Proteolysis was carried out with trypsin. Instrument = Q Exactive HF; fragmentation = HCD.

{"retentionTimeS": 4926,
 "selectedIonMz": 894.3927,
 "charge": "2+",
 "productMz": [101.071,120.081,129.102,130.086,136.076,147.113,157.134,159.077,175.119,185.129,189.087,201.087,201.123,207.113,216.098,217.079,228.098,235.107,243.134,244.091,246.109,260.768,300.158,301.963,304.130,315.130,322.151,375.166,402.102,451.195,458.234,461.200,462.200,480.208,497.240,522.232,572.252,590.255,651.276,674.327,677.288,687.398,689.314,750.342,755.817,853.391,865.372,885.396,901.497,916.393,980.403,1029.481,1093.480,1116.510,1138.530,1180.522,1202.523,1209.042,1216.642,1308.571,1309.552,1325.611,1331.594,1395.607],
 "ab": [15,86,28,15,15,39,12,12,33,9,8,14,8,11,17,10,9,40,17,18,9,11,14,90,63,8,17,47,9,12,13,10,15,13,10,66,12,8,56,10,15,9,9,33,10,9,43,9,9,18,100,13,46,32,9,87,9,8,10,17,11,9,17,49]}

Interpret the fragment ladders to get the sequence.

Precursor m/z 894.3927 at 2+ works out to 1786.771 Da neutral mass.

y series | from C-terminus | start H2O + H+ (19.018):
y1 175.119: +156.101 = R
y2 322.151: +147.032 = M(+15.99)
y3 451.195: +129.044 = E
y4 522.232: +71.037 = A
y5 651.276: +129.044 = E
y6 750.342: +99.066 = V
y7 865.372: +115.030 = D
y8 980.403: +115.031 = D
y9 1093.480: +113.077 = L/I
y10 1180.522: +87.042 = S
y11 1308.571: +128.049 = Q
y12 1395.607: +87.036 = S
From the final y ion to the whole peptide (MH+): 392.17 = unidentified residues

b ions, from the N-terminus, starting at a proton (1.007):
b2 235.107: +234.100 = possibly A + Y, or F + S, or H + P
b? 480.208: +245.101 = possibly M + N

Between the cleavages of b 235.107 and y 1395.607, by the precursor mass: 158.07 = possibly A + S, or G + T

Partial sequence: [234.100][158.07]SQSLDDVEAEM(+15.99)R. Any L could be I.

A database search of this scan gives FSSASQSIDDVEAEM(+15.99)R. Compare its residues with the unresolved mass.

FS accounts for the 234.100 gap (calc. 234.100).
SA accounts for the 158.07 gap (calc. 158.069).
Its calculated mass is 1786.768 Da, and the precursor gives 1786.771.

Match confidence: confident, 99%
Labelled peaks: {"175.119": "y1 +R", "322.151": "y2 +M(+15.99)", "451.195": "y3 +E", "522.232": "y4 +A", "651.276": "y5 +E", "750.342": "y6 +V", "865.372": "y7 +D", "980.403": "y8 +D", "1093.480": "y9 +I", "1180.522": "y10 +S", "1308.571": "y11 +Q", "1395.607": "y12 +S", "235.107": "b2 +FS", "480.208": "b5 +SAS", "458.234": "y4-CH4SO", "916.393": "y8-CH4SO", "1029.481": "y9-CH4SO", "1116.510": "y10-CH4SO", "304.130": "b3-H2O", "375.166": "b4-H2O", "462.200": "b5-H2O", "590.255": "b6-H2O", "677.288": "b7-H2O", "207.113": "a2", "159.077": "internal SA", "201.087": "internal EA", "201.123": "internal SI", "216.098": "internal SQ", "228.098": "internal SSA-H2O", "246.109": "internal SSA", "101.071": "imm Q", "120.081": "imm F"}